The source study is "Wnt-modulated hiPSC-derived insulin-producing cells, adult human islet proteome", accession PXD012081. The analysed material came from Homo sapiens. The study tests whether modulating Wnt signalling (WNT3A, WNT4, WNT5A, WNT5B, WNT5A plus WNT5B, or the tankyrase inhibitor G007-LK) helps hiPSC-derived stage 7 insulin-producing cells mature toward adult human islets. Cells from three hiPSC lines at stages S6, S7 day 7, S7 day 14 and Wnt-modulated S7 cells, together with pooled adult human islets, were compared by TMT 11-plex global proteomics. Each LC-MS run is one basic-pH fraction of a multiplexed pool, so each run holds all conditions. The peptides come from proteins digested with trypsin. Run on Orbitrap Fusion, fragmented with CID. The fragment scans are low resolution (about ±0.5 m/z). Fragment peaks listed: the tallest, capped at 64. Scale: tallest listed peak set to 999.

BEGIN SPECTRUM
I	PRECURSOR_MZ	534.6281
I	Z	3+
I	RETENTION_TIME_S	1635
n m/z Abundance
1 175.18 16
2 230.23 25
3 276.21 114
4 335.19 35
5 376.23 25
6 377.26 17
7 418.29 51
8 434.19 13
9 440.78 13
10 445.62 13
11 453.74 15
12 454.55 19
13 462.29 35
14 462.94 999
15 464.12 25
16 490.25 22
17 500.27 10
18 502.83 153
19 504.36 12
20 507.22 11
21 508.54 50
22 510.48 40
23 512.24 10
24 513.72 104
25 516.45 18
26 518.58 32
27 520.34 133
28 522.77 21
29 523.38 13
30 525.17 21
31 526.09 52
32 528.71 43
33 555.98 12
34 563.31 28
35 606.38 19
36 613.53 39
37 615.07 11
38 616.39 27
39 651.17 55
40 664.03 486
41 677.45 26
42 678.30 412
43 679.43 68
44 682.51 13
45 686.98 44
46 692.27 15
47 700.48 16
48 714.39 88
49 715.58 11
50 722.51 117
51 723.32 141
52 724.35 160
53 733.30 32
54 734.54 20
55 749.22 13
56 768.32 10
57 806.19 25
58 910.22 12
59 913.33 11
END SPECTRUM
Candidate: [+229.1629]-FGEDAGYTK[+229.1629]R
Confidence in the match: 99%
Next best: -
Theoretical neutral mass: 1600.8615 Da; Matched intensity: 46%; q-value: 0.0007; From protein: Ubiquitin thioesterase OTU1 (YOD1, Q5VVQ6); Measured neutral mass: 1600.862 Da
Peak annotations: 418.29 [y5-18^2]; 462.94 [y6^2]; 520.34 [y7^2]; 528.71 [p-18^3]; 563.31 [b3]; 613.53 [y9^2]; 616.39 [y3-17]; 678.30 [b4]; 679.43 [b4 isotope]; 714.39 [b9^2]